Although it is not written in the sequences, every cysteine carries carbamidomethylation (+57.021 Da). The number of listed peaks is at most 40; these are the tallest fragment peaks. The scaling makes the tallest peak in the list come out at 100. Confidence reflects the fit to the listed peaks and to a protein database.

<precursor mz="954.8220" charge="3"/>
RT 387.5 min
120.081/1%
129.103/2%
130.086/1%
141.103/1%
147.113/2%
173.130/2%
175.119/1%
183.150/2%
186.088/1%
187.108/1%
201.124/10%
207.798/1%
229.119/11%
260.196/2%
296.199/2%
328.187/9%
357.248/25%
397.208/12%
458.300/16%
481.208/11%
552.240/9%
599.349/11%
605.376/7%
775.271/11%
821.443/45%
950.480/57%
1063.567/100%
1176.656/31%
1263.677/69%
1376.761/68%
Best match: DLVSLADENCQQLLSLIESEFTPLK (99%)
Modified residues: only the fixed ones
Monoisotopic mass: 2861.4368 Da
Intensity explained: 92%
Backbone bonds with an ion: 14 of 24
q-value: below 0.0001
From protein: Eukaryotic translation initiation factor 3 subunit 10, putative (BN1205_047740, B9PUT9)
Protein's organism: Toxoplasma gondii
Precursor neutral mass: 2861.444 Da
Order not fixed by the main ion series: D1-L2, S4-A6, D7-L13, S19-E20
Ions assigned: 1063.567 = y9, 1263.677 = y11, 1376.761 = y12, 950.480 = y8, 821.443 = y7, 1176.656 = y10, 357.248 = y3, 458.300 = y4, 397.208 = b4-H2O, 599.349 = b6, 229.119 = b2, 201.124 = a2, 328.187 = b3, 605.376 = y5, 260.196 = y2, 129.103 = y1-H2O, 147.113 = y1, 187.108 = int(VS), 130.086 = y1-NH3, 120.081 = imm F

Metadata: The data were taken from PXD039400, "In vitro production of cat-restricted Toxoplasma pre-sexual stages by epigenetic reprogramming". Organisms in this study: Homo sapiens and Toxoplasma gondii RH. Protein digestion was performed with trypsin. These spectra were measured on Q Exactive HF.